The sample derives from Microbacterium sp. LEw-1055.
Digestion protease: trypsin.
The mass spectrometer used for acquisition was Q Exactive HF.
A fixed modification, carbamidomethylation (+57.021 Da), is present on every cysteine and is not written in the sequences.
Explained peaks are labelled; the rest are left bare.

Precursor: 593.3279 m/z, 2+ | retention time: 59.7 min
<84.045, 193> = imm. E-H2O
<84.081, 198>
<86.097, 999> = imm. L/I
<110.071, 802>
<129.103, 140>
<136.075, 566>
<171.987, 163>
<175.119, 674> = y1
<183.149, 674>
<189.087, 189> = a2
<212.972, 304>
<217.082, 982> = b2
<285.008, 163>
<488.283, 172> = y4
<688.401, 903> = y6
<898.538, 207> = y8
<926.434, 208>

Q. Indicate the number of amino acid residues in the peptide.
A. Residues: 11.

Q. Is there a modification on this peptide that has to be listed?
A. No reportable modification.

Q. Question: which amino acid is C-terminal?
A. Arginine, i.e. R.

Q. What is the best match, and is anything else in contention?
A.
1) TDAPITVAIER (0.99)